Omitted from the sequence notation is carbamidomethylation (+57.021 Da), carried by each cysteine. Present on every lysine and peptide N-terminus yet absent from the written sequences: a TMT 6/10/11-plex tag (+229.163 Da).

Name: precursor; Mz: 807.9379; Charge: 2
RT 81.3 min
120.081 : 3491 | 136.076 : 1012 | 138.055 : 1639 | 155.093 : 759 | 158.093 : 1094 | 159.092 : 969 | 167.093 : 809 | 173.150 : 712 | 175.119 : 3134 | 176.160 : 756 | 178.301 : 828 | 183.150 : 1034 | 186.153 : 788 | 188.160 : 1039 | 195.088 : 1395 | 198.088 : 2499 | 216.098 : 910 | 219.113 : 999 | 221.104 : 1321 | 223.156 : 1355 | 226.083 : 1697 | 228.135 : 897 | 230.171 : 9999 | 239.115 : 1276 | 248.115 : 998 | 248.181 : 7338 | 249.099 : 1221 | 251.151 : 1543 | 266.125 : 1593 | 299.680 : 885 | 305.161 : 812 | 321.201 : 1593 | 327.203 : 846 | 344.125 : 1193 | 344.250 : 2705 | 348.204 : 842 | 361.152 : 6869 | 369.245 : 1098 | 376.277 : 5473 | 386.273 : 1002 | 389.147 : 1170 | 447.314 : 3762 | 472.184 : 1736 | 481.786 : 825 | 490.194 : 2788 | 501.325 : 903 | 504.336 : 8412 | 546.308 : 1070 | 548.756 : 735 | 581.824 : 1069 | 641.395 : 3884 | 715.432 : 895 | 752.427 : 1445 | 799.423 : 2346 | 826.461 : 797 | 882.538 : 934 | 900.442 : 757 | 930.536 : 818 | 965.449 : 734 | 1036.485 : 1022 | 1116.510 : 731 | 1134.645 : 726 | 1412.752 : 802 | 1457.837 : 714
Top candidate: RISEQFTAMFR (confidence 90%)
Modified residues: only the fixed ones
Calculated monoisotopic mass: 1613.8551 Da
Error: +3.8 ppm
Share of listed intensity explained: 24%
Bonds covered: 6 of 10
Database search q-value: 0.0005
Residues whose order the peaks leave open: S3-E4, Q5-T7, M9-F10
Peak labels:
120.081 : 3491 "Imm-F" | 136.076 : 1012 "?" | 138.055 : 1639 "?" | 155.093 : 759 "?" | 158.093 : 1094 "y1-NH3" | 159.092 : 969 "?" | 167.093 : 809 "?" | 173.150 : 712 "?" | 175.119 : 3134 "y1" | 176.160 : 756 "?" | 178.301 : 828 "?" | 183.150 : 1034 "?" | 186.153 : 788 "?" | 188.160 : 1039 "?" | 195.088 : 1395 "?" | 198.088 : 2499 "?" | 216.098 : 910 "?" | 219.113 : 999 "?" | 221.104 : 1321 "?" | 223.156 : 1355 "?" | 226.083 : 1697 "?" | 228.135 : 897 "?" | 230.171 : 9999 "cleaved tag" | 239.115 : 1276 "?" | 248.115 : 998 "?" | 248.181 : 7338 "?" | 249.099 : 1221 "?" | 251.151 : 1543 "?" | 266.125 : 1593 "?" | 299.680 : 885 "?" | 305.161 : 812 "y2-NH3" | 321.201 : 1593 "?" | 327.203 : 846 "?" | 344.125 : 1193 "?" | 344.250 : 2705 "?" | 348.204 : 842 "?" | 361.152 : 6869 "?" | 369.245 : 1098 "?" | 376.277 : 5473 "?" | 386.273 : 1002 "b1" | 389.147 : 1170 "?" | 447.314 : 3762 "?" | 472.184 : 1736 "?" | 481.786 : 825 "?" | 490.194 : 2788 "?" | 501.325 : 903 "?" | 504.336 : 8412 "?" | 546.308 : 1070 "b7++" | 548.756 : 735 "?" | 581.824 : 1069 "b8++" | 641.395 : 3884 "?" | 715.432 : 895 "b4" | 752.427 : 1445 "?" | 799.423 : 2346 "p-NH3++" | 826.461 : 797 "b5-NH3" | 882.538 : 934 "?" | 900.442 : 757 "y7" | 930.536 : 818 "?" | 965.449 : 734 "?" | 1036.485 : 1022 "?" | 1116.510 : 731 "y9" | 1134.645 : 726 "?" | 1412.752 : 802 "?" | 1457.837 : 714 "?"

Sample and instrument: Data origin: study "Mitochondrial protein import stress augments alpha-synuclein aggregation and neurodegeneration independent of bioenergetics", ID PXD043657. Sample source (organism): Mus musculus. Conditions of this sample: material: spinal cord, Triton X-100 insoluble fraction; extract: 0.5% Triton X-100 insoluble fraction. The enzyme used for digestion was trypsin. For these measurements the instrument was Orbitrap Fusion Lumos.